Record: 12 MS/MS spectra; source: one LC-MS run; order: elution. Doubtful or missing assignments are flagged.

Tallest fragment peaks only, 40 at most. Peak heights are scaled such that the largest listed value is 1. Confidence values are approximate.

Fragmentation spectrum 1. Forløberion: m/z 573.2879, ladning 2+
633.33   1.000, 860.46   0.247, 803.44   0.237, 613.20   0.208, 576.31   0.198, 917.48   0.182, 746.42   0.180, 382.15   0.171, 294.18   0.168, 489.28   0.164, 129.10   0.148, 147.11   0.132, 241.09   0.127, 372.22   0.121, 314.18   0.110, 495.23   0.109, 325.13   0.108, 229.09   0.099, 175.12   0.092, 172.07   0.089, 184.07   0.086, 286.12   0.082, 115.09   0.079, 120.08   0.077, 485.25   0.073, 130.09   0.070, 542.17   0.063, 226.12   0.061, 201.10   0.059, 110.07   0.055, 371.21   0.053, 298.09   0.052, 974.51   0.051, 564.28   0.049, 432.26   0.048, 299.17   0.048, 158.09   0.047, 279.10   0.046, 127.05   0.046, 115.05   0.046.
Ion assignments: none made
Proposed sequence: unassigned

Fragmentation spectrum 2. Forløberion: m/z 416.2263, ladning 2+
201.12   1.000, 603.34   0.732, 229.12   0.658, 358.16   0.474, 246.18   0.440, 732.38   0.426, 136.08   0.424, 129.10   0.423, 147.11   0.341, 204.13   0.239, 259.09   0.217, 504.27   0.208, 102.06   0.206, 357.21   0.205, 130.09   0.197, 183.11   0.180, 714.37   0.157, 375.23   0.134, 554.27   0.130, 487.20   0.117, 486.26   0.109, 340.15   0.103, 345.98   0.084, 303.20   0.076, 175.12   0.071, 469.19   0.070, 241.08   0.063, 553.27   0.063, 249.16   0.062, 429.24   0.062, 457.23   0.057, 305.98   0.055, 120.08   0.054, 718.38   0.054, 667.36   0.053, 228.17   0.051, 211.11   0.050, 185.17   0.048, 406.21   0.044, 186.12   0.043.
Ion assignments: E immonium 102.06, y1-H2O 129.10, y1-NH3 130.09, y1 147.11, a2 201.12, b2-H2O 211.11, b2 229.12, int(EID-H2O) 340.15, y3-H2O 357.21, int(EID) 358.16, y3 375.23, a4 429.24, b4 457.23, y4-H2O 486.26, y4 504.27, y5 603.34
Proposed sequence: DLVEIDK, 65%

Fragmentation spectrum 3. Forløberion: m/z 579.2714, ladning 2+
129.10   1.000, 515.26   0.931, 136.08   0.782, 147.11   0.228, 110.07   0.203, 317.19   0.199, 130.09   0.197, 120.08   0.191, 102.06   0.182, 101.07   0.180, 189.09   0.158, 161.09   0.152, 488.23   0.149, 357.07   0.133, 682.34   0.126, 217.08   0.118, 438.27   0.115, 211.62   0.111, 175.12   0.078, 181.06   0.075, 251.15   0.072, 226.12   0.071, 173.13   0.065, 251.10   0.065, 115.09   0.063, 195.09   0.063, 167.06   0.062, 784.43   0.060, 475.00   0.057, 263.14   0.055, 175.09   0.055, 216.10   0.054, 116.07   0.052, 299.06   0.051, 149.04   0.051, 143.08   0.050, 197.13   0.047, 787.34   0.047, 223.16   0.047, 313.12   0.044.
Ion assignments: none made
Proposed sequence: unidentified

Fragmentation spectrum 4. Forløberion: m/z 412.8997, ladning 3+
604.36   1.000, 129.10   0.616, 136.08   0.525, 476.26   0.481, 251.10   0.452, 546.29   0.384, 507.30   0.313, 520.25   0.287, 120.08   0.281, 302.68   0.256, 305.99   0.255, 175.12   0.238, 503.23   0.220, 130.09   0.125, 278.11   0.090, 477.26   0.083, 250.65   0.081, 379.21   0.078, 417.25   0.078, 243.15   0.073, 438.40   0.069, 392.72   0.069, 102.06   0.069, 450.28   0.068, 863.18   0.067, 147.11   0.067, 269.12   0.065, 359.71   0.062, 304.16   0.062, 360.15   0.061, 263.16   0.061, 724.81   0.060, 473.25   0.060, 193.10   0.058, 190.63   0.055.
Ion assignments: F immonium 120.08, y1-H2O 129.10, y1-NH3 130.09, Y immonium 136.08, y1 147.11, b2 243.15, int(YN) 278.11, y5^2 302.68, y3 450.28, b4-NH3 503.23, y4 507.30, b4 520.25, y5 604.36
Proposed sequence: NKYNIPGFRK, 98%
Precursor mass error: -0.2 ppm
Intensity explained: 57%
Species: Clostridioides difficile

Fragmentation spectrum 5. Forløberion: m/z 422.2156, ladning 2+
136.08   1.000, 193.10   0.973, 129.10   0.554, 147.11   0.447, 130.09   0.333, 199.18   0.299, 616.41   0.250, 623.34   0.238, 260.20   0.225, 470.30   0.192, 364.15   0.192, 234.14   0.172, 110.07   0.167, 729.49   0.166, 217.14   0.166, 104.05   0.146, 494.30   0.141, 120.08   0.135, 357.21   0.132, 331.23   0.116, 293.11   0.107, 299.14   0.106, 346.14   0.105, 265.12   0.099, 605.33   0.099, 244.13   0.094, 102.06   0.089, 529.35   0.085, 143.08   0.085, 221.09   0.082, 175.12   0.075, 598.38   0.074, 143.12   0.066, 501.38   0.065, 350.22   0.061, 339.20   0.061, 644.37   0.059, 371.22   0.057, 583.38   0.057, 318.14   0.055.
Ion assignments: E immonium 102.06, y1-H2O 129.10, y1-NH3 130.09, Y immonium 136.08, y1 147.11, a2 193.10, b2 221.09, y2 260.20, int(YE-CO) 265.12, int(YE) 293.11, y3 331.23, int(EYA-H2O) 346.14, int(EYA) 364.15, y4 494.30, y5-H2O 605.33, y5 623.34
Proposed sequence: GYEYAIK, 90%
Precursor mass error: -0.9 ppm
Intensity explained: 63%
Species: Clostridioides difficile

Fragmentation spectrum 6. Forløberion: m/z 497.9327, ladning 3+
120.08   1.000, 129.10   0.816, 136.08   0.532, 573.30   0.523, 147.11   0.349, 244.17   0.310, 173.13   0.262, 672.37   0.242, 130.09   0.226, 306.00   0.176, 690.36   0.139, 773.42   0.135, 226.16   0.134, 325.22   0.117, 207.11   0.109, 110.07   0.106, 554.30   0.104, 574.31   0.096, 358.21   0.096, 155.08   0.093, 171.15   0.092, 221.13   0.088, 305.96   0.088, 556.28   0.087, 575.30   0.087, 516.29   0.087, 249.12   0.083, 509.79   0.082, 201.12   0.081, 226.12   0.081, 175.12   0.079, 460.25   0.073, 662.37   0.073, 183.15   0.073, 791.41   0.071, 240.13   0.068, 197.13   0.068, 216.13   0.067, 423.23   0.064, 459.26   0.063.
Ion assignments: F immonium 120.08, y1-H2O 129.10, y1-NH3 130.09, y1 147.11, int(TV-CO) 173.13, int(TV) 201.12, a2 216.13, y4-H2O^2 221.13, b2-H2O 226.12, y2-H2O 226.16, y2 244.17, int(TF) 249.12, y3 358.21, y4 459.26, b9^2 460.25, b6-H2O 554.30, y5-NH3 556.28, y5 573.30, y11^2 575.30, y6 672.37, y7 773.42
Proposed sequence: DKVGATFTVNTNPK, 99%
Precursor mass error: +2.3 ppm
Intensity explained: 69%
Species: Clostridioides difficile

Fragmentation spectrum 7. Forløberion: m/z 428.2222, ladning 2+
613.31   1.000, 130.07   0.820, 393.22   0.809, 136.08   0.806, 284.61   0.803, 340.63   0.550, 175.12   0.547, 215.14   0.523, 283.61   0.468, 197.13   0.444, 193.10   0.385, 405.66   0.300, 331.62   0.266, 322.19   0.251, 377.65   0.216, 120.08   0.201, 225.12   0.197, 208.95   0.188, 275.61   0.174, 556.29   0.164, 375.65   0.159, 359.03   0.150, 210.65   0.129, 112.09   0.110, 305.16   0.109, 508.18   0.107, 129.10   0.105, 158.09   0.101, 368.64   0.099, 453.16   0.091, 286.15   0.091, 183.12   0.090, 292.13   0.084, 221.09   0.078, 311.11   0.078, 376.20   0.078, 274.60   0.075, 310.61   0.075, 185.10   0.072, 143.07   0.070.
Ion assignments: R-NH3 immonium 112.09, F immonium 120.08, Y immonium 136.08, y1-NH3 158.09, y1 175.12, int(GY-CO) 193.10, a2 215.14, int(GY) 221.09, b2-H2O 225.12, int(GYA) 292.13, y2-NH3 305.16, y2 322.19, y3-NH3 376.20, y3 393.22, y4 556.29, y5 613.31
Proposed sequence: ELGYAFR, 98%
Precursor mass error: +1.4 ppm
Intensity explained: 49%
Species: Clostridioides difficile

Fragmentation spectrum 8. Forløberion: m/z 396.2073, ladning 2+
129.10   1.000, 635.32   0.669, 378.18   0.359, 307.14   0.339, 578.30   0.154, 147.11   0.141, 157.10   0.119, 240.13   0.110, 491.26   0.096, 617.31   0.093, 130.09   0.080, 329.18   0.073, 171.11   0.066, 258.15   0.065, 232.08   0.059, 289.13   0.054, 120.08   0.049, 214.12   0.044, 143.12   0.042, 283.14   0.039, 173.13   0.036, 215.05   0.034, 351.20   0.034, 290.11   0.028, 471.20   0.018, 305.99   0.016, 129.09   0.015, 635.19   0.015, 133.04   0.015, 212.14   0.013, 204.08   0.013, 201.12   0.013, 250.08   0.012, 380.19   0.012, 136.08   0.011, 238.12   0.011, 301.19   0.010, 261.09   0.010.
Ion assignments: y1-H2O 129.10, y1-NH3 130.09, C(cam) immonium 133.04, y1 147.11, y2-NH3 201.12, b3-H2O 283.14, y3 378.18, y4 491.26
Proposed sequence: KGDLC[+57.0215]AK, 50%

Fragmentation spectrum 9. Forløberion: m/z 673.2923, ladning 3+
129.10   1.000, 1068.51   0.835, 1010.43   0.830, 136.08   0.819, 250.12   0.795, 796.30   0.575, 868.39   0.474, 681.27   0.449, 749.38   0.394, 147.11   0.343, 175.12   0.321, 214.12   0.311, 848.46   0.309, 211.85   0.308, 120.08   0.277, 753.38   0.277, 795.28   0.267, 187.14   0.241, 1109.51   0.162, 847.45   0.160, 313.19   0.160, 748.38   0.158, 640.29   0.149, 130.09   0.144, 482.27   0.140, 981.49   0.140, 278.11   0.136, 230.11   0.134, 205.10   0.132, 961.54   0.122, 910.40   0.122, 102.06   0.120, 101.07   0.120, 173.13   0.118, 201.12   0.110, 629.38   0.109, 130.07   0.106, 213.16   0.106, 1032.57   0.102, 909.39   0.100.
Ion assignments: none made
Proposed sequence: none found

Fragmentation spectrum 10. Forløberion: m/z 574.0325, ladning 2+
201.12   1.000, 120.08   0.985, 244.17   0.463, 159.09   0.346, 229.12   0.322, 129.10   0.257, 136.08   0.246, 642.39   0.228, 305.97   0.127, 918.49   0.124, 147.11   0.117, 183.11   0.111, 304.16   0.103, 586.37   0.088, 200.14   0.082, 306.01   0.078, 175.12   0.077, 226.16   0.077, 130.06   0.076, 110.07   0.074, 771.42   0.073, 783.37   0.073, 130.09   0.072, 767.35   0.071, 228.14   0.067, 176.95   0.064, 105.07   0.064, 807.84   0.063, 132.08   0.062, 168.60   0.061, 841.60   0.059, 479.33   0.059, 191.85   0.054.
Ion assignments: none made
Proposed sequence: none found

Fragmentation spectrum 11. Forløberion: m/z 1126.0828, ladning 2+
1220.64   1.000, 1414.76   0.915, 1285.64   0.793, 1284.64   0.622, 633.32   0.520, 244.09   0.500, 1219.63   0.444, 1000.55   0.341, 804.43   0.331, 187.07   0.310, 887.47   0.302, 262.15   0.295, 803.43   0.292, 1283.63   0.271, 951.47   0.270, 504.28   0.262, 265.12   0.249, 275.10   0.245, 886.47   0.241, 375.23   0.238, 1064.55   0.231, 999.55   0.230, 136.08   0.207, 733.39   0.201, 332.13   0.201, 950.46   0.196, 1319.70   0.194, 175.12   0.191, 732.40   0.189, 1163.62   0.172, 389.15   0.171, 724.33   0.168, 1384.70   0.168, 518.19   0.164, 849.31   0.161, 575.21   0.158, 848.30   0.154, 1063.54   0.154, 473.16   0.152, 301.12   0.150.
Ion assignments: Y immonium 136.08, b6 724.33, y14 1414.76
Proposed sequence: IYGFENIPSVQLEGNTTAGIK, 60%
Probable co-eluting peptide: EYGGEGGDTVGYIM[+15.9949]AVEELSR [z=2] - y1 175.12, y2 262.15, y3 375.23, y4 504.28, y5 633.32, y7 803.43, y8 950.46, y9 1063.54, y11 1283.63

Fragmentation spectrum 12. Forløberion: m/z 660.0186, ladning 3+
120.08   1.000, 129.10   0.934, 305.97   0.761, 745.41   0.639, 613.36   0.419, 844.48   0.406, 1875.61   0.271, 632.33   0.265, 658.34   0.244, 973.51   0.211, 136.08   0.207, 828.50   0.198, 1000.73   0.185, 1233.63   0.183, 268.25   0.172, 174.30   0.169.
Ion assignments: F immonium 120.08, y1-H2O 129.10, y5 632.33, b6 658.34, y6 745.41, y7 844.48, y8 973.51, b11 1233.63
Proposed sequence: IKSAEEVFTEVLNEIEK, 90%
Precursor mass error: +1.7 ppm
Intensity explained: 62%
Species: Clostridioides difficile

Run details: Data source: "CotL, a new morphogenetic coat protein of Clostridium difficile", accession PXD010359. The analysed material came from Clostridioides difficile 630. Experimental condition: strain: 630; material: spores; extract: total spore proteins, urea 8 M. Enzymatic digestion was performed using trypsin. The measurements used Q Exactive HF as the mass spectrometer and HCD for fragmentation.